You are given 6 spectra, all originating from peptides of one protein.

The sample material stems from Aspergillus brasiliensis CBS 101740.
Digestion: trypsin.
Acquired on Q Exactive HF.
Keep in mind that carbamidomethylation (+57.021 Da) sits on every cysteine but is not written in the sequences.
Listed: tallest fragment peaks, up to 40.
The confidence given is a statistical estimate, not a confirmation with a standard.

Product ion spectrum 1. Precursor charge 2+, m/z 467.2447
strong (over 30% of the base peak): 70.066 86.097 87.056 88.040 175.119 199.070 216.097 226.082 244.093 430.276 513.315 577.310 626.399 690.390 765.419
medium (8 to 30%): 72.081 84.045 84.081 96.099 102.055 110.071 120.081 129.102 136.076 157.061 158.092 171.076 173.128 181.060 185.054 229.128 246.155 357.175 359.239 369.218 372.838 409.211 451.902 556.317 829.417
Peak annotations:
175.12 y1 +R
246.16 y2 +A
359.24 y3 +L
430.28 y4 +A
577.31 y5 +M[Oxidation]
690.39 y6 +L
244.09 b2 +NE
357.18 b3 +L
158.09 y1-NH3
229.13 y2-NH3
513.32 y5-CH4SO
626.40 y6-CH4SO
226.08 b2-H2O
87.06 a1
216.10 a2
84.05 imm. E-H2O
86.10 imm. L/I
102.06 imm. E
Putative IDs:
* NELM[Oxidation]ALAR: 99%

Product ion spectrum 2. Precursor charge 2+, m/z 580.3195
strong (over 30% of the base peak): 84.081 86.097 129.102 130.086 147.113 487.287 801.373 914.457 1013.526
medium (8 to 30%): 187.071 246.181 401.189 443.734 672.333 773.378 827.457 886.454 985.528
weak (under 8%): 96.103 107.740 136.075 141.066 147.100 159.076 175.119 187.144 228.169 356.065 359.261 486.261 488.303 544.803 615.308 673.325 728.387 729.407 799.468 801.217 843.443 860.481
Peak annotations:
147.11 y1 +K
246.18 y2 +V
359.26 y3 +L
488.30 y4 +E
860.48 y7 +TRD
487.29 y8²⁺ +I
544.80 y9²⁺ +D
187.07 b2 +AD
672.33 b6
801.37 b7 +E
401.19 b7²⁺
914.46 b8 +L
1013.53 b9 +V
129.10 y1-H2O
130.09 y1-NH3
228.17 y2-H2O
159.08 a2
773.38 a7
985.53 a9
84.08 imm. K-NH3
86.10 imm. L/I
Putative IDs:
* ADITRDELVK: 99%

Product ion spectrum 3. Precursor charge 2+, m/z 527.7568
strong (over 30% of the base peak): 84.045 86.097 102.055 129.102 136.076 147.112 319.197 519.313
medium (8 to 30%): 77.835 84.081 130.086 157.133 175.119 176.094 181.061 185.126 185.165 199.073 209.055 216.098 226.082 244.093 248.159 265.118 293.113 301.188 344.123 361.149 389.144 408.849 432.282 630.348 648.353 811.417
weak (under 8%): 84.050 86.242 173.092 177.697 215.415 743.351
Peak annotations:
147.11 y1 +K
248.16 y2 +T
319.20 y3 +A
432.28 y4 +I
519.31 y5 +S
648.35 y6 +E
811.42 y7 +Y
244.09 b2 +EN
129.10 y1-H2O
130.09 y1-NH3
301.19 y3-H2O
630.35 y6-H2O
226.08 b2-H2O
389.14 b3-H2O
102.06 a1
216.10 a2
157.13 int. IA-CO
173.09 int. AT
185.13 int. IA
265.12 int. YE-CO
293.11 int. YE
84.05 imm. E-H2O
84.08 imm. K-NH3
86.10 imm. L/I
136.08 imm. Y
Putative IDs:
* ENYESIATK: 99%

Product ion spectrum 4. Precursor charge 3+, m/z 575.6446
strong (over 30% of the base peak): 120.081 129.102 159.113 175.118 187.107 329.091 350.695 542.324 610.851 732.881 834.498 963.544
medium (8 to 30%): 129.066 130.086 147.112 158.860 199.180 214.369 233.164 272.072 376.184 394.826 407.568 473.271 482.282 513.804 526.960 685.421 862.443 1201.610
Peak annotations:
175.12 y1 +R
350.70 y6²⁺
513.80 y9²⁺ +VKV
542.32 y10²⁺ +G
610.85 y11²⁺ +H
732.88 y13²⁺ +DE
376.18 b3 +FLD
233.16 a2
120.08 imm. F
Putative IDs:
* FLDEHGVKVPQGSRR: 99%

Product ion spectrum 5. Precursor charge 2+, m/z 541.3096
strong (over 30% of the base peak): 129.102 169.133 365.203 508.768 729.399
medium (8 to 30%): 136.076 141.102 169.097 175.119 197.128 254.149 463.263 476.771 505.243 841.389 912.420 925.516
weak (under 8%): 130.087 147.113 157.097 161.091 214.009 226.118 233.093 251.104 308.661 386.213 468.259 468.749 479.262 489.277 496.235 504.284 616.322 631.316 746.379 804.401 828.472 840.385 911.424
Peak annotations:
175.12 y1 +R
504.28 y4 +SNK
729.40 y6 +PQ
365.20 y6²⁺
828.47 y7 +V
925.52 y8 +P
463.26 y8²⁺
157.10 b2 +GV
254.15 b3 +P
129.10 a2
169.13 int. VP-CO
197.13 int. VP
226.12 int. PQ
Putative IDs:
* GVPVPQSNKR: 99%

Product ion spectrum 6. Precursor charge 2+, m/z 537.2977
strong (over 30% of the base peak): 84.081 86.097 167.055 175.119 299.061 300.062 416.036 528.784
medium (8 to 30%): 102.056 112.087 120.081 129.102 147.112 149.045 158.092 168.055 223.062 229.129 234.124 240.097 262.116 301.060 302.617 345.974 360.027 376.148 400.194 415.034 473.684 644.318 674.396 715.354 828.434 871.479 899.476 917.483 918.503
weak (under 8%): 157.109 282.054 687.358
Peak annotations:
175.12 y1 +R
674.40 y6
917.48 y8 +NE
400.19 b3 +RNE
644.32 b5 +LM
715.35 b6 +A
828.43 b7 +L
899.48 b8 +A
157.11 y1-H2O
158.09 y1-NH3
229.13 y2-NH3
687.36 a6
871.48 a8
528.78 p-NH3²⁺
86.10 imm. L/I
102.06 imm. E
112.09 imm. R-NH3
Putative IDs:
* RNELMALAR: 99%

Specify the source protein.
Stress response protein ish1 (ASPBRDRAFT_125142, A0A1L9UJN0).

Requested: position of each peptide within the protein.
ENYESIATK (127-135), FLDEHGVKVPQGSRR (225-239), RNELMALAR (239-247), NELMALAR (240-247), GVPVPQSNKR (318-327), ADITRDELVK (373-382).

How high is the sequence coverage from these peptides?
The sequence coverage is 52 of 527 residues, equal to 10%.